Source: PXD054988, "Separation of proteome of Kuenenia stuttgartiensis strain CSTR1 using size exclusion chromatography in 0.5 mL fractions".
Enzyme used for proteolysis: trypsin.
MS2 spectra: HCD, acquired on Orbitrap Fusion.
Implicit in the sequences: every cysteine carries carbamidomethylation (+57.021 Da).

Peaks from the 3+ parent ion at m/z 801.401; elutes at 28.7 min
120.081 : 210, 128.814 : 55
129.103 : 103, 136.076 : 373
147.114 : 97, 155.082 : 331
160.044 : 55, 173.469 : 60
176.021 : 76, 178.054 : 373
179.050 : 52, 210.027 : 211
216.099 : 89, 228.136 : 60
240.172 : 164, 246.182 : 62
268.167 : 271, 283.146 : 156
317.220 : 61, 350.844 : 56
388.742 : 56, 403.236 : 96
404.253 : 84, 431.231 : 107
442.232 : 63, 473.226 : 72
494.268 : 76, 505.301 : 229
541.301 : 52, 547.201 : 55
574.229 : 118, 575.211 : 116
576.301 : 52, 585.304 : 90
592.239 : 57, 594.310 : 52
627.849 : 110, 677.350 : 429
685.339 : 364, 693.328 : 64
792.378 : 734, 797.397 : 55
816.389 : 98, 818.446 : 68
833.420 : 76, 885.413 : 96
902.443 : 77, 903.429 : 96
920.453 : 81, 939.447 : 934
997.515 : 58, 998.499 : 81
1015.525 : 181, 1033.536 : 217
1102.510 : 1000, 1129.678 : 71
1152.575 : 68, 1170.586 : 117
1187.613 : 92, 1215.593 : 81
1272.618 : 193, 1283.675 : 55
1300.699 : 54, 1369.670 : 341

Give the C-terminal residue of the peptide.
The residue is lysine (K).

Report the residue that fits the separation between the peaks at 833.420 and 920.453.
A residue mass of 87.032, that of serine (S), matches the observed gap of 87.033.

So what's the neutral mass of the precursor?
2401.181 Da = 3 × (m/z − 1.00728).

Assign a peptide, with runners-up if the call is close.
QSFNDKISLPGIYFDGDTSAVK, 0.99

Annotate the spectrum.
{"immonium F": 120.08, "y1-H2O+": 129.10, "immonium Y": 136.08, "y1+": 147.11, "int. PG": 155.08, "b2+": 216.10, "y2+": 246.18, "int. LPG": 268.17, "y3+": 317.22, "y4+": 404.25, "int. PGIY": 431.23, "y5+": 505.30, "b5-H2O+": 574.23, "b5-NH3+": 575.21, "b11-H2O++": 585.30, "b5+": 592.24, "b11++": 594.31, "y7+": 677.35, "y13++": 685.34, "int. PGIYFD": 693.33, "y8+": 792.38, "b7-NH3+": 816.39, "b7+": 833.42, "b8-H2O+": 902.44, "b8-NH3+": 903.43, "b8+": 920.45, "y9+": 939.45, "b9-H2O+": 1015.53, "b9+": 1033.54, "y10+": 1102.51, "b11-NH3+": 1170.59, "b11+": 1187.61, "y11+": 1215.59, "y12+": 1272.62, "b12-NH3+": 1283.68, "b12+": 1300.70, "y13+": 1369.67}

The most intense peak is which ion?
The annotation at m/z 1102.510 is y10+, which stands for the last 10 residues (YFDGDTSAVK), charge 1+.

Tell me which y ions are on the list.
y1, y2, y3, y4, y5, y7, y8, y9, y10, y11, y12 and y13.

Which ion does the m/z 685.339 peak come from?
At m/z 685.339: y13++, corresponding to the last 13 residues (PGIYFDGDTSAVK), charge 2+.